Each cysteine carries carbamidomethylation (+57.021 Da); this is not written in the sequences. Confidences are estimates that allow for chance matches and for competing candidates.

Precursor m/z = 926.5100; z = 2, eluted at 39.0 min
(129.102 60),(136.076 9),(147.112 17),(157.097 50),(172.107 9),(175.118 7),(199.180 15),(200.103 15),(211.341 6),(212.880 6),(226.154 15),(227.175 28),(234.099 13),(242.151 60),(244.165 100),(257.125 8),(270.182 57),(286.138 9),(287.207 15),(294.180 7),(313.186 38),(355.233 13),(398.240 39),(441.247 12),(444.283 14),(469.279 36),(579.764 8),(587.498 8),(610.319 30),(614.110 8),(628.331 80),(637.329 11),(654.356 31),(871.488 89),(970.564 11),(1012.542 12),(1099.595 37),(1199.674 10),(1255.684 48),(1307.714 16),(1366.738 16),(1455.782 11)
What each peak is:
* 147.112 = y1
* 244.165 = y2
* 444.283 = y4
* 871.488 = y8
* 970.564 = y9
* 1099.595 = y10
* 1255.684 = y12
* 157.097 = b1
* 270.182 = b2
* 398.240 = b3
* 469.279 = b4
* 654.356 = b6
* 226.154 = y2-H2O
* 1366.738 = y13-NH3
* 637.329 = b6-NH3
* 129.102 = a1
* 172.107 = internal-QA-CO
* 200.103 = internal-QA
* 242.151 = internal-LQ
* 257.125 = internal-AQG
* 286.138 = internal-GVE
* 313.186 = internal-LQA
* 441.247 = internal-LQAQ
* 628.331 = internal-PSKDSL
Best match: (carb)-LLQAQGVEVPSKDSLPK
Chance of being right: 99%
Elemental formula: C81H138N22O27; Precursor error: -2.6 ppm; Intensity explained: 80%; Backbone bonds with an ion: 12 of 16; Protein match: Eukaryotic translation initiation factor 5B (EIF5B, O60841); Location: 425-441; Organism: Homo sapiens; Observed mass: 1851.005 Da; Stretches of unproven order: P10-D13, S14-L15

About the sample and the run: The sample material stems from Homo sapiens. Sample conditions: material: lung tissue; clinical group: lung squamous cell carcinoma tumor; method: label-free LC-MS/MS, Q Exactive, basic reversed-phase fractionation; fraction: bRPLC fraction 10. Enzyme: trypsin. The experiment used HCD for fragmentation.